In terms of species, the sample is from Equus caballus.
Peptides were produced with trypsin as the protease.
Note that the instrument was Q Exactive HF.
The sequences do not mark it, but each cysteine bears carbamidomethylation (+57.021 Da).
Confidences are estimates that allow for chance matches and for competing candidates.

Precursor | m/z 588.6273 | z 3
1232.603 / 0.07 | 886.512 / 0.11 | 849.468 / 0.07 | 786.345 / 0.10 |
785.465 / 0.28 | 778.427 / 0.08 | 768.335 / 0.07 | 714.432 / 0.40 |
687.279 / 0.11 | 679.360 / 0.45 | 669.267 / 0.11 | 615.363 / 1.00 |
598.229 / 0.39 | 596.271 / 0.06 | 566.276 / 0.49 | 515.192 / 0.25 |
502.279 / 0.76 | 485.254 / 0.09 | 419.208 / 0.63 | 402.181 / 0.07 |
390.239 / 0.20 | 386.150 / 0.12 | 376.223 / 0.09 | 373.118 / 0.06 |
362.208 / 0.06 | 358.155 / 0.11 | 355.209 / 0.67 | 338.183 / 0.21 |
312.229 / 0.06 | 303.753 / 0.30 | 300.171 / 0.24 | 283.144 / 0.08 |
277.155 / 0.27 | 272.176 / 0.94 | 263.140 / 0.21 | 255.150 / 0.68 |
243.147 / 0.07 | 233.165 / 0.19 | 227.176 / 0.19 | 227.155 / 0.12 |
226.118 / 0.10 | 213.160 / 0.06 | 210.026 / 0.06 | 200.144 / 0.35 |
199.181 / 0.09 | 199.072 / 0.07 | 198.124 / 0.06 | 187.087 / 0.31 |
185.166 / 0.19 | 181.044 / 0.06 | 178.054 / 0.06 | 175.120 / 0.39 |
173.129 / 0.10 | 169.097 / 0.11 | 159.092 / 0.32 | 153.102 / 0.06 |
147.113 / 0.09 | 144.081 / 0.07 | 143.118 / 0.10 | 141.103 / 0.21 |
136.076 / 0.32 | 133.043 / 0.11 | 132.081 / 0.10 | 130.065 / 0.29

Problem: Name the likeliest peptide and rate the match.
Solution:
* WLPAGCETAVLFPM(+15.99)R (99%)

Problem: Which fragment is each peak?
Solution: 615.363 -> y5-64; 272.176 -> a2; 502.279 -> y4-64; 355.209 -> y3-64; 419.208 -> y3; 566.276 -> y4; 679.360 -> y5; 714.432 -> y6-64; 175.120 -> y1; 159.092 -> imm(W); 785.465 -> y7-64; 515.192 -> internal-PAGCE; 300.171 -> b2; 386.150 -> internal-PAGC; 133.043 -> imm(C(cam)); 886.512 -> y8-64; 226.118 -> internal-PAG; 778.427 -> y6; 849.468 -> y7; 1232.603 -> y11-64; 402.181 -> y3-17

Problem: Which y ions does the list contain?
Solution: y1, y3, y4, y5, y6 and y7.

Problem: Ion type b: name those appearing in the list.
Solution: b2.